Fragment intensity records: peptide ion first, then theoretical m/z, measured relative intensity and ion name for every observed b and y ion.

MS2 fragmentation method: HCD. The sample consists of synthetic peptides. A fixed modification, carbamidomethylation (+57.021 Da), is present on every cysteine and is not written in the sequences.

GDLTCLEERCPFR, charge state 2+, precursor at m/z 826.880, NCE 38
173.056	81	b2
175.119	691	y1
286.140	284	b3
322.187	36	y2
387.187	232	b4
419.240	354	y3
432.711	298	y6++
497.232	28	y7++
547.218	69	b5
553.774	86	y8++
579.271	309	y4
633.790	71	y9++
660.302	52	b6
684.313	77	y10++
735.372	57	y5
740.855	999	y11++
789.345	49	b7
798.369	16	y12++
864.414	40	y6
918.387	14	b8
993.457	31	y7
1074.488	76	b9
1234.519	64	b10
1266.572	24	y9
1478.640	38	b12

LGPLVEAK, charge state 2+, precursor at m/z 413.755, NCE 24
147.113	36	y1
171.113	113	b2
218.150	73	y2
268.166	34	b3
328.703	999	y6++
347.193	34	y3
357.213	99	y7++
446.261	98	y4
559.345	76	y5
656.398	215	y6
713.419	357	y7

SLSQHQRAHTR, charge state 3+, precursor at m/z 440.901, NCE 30
175.119	34	y1
201.123	70	b2
276.167	5	y2
320.686	18	y5++
384.715	49	y6++
413.226	6	y3
453.244	129	y7++
484.263	9	y4
517.274	83	y8++
560.790	999	y9++
617.332	61	y10++

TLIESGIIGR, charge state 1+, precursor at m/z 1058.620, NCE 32
175.119	999	y1
215.139	158	b2
232.140	113	y2
457.266	223	b4
515.330	196	y5
601.319	372	b6
602.362	808	y6
714.403	311	b7

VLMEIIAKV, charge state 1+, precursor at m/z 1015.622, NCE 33
213.160	353	b2
246.181	195	y2
317.218	162	y3
344.200	283	b3
430.302	198	y4
473.243	999	b4
586.327	574	b5

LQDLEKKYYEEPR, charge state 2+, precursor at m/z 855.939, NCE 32
175.119	140	y1
242.150	334	b2
272.172	999	y2
357.177	588	b3
401.214	204	y3
470.261	104	b4
530.257	75	y4
556.790	73	y8++
677.854	147	y10++
693.320	308	y5
727.398	72	b6
735.367	188	y11++
799.396	175	y12++
984.479	787	y7
1018.557	79	b8
1112.573	572	y8
1241.616	288	y9
1310.663	108	b10
1354.700	75	y10
1439.705	194	b11
1469.727	333	y11

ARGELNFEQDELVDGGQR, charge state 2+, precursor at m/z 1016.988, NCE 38
175.119	197	y1
228.146	42	b2
285.167	16	b3
303.178	21	y2
360.199	20	y3
414.210	97	b4
417.220	999	y4
527.294	32	b5
532.247	88	y5
580.770	18	b10++
631.316	54	y6
641.337	62	b6
744.400	96	y7
788.405	42	b7
873.442	193	y8
917.448	99	b8
988.469	62	y9
1045.506	30	b9
1116.528	50	y10
1160.533	234	b10
1245.571	48	y11
1289.576	91	b11
1392.639	52	y12
1402.660	31	b12
1501.728	19	b13
1506.682	33	y13
1616.755	149	b14
1619.766	22	y14
1730.798	15	b16
1805.830	20	y16
1858.857	10	b17

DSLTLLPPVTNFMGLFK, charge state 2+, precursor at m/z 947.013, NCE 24
147.113	5	y1
294.181	7	y2
316.150	13	b3
417.198	45	b4
530.282	165	b5
625.834	192	y11++
643.366	226	b6
682.376	20	y12++
740.419	12	b7
957.486	17	y8
1153.607	29	y10
1250.660	999	y11
1363.744	81	y12
1476.828	16	y13

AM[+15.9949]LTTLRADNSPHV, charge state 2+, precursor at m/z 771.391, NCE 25
219.080	112	b2
255.145	157	y2
332.164	27	b3
352.198	529	y3
433.212	29	b4
439.230	63	y4
553.273	302	y5
595.795	66	b11++
605.812	43	y11++
644.322	36	b12++
662.354	138	y12++
668.300	52	y6
712.851	999	b13++
895.438	72	y8
989.508	277	b9
1008.522	33	y9
1103.551	79	b10
1109.570	66	y10
1190.583	354	b11
1210.617	78	y11
1287.636	43	b12
1323.702	56	y12

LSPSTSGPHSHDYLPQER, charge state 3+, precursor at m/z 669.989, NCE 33
175.119	449	y1
201.123	349	b2
298.176	150	b3
529.273	818	y4
572.773	116	y9++
642.357	112	y5
689.829	105	y11++
718.339	348	y12++
761.855	502	y13++
805.420	316	y6
812.379	987	y14++
855.895	999	y15++
904.422	872	y16++
920.447	260	y7
947.938	138	y17++